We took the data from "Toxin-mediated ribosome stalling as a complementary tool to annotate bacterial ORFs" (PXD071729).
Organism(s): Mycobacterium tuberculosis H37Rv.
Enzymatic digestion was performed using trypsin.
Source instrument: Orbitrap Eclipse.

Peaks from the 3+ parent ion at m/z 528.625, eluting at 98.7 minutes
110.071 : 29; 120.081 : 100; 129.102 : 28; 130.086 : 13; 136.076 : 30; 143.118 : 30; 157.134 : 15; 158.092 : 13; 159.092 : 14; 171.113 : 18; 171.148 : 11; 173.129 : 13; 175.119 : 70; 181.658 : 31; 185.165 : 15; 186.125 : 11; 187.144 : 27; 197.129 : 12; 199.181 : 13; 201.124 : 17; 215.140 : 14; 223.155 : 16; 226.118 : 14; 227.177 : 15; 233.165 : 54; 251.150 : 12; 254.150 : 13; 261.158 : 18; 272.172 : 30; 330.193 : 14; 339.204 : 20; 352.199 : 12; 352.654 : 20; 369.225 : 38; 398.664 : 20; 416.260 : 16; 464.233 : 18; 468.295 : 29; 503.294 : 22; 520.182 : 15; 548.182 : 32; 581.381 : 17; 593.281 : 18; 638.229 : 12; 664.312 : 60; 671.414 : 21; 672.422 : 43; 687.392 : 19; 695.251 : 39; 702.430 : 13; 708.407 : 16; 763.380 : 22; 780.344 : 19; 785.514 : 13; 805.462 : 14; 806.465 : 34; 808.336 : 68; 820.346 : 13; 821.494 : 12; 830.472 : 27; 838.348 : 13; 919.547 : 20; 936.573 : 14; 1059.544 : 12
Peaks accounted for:
  158.092 y(1)-NH3
  175.119 y(1)
  464.233 y(4)
  593.281 y(5)
  664.312 y(6)
  708.407 b(8)
  763.380 y(7)
  821.494 b(9)
Rank 1: APQIVAGALVAEASMR
Confidence: 0.90
Modified residues: none
Bond coverage: 6 of 15
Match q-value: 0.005
From protein: Exopolyphosphatase 1 (ppx1, P9WHV5)
Residues: 266-281
Order taken from the database: A1-A8, A13-M15